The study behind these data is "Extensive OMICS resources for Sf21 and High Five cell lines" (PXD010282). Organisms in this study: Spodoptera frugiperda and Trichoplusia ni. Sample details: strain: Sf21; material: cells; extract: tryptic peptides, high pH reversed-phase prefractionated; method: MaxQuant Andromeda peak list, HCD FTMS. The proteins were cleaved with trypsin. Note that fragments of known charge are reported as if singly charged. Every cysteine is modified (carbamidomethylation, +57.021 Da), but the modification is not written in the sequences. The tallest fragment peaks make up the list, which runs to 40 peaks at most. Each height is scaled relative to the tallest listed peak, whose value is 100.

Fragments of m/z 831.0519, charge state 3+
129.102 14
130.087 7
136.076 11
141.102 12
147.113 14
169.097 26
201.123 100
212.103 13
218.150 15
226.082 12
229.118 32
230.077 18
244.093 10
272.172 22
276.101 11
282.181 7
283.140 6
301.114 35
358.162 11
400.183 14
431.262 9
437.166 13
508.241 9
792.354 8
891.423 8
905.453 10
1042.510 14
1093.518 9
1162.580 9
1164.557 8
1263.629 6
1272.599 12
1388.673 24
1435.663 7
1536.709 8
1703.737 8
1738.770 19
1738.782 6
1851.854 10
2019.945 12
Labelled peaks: y1 at 147.113, y2 at 218.150, y4 at 431.262, y8 at 905.453, y9 at 1042.510, y11 at 1272.599, y12 at 1435.663, y13 at 1536.709, y15 at 1738.770, y16 at 1851.854, y18 at 2019.945, b2 at 229.118, b3 at 358.162, y1-18 at 129.102, y1-17 at 130.087, a2 at 201.123, internal PA-28 at 141.102, internal PA at 169.097, internal NP at 212.103, internal EN-18 at 226.082, internal EN at 244.093, internal PAI at 282.181, internal NPA at 283.140, Y immonium at 136.076
Interpretation: DIENPAISDTYTEHSCQVNVAK [99%]
Mods: only the fixed ones
Formula: C104H163N29O40S
Monoisotopic mass: 2490.1333 Da
Matched intensity: 65%
Cleavages seen: 13 of 21
Residues the ladder does not order: D1-I2, P5-A6, S8-D9, T12-E13, S15-V18, N19-V20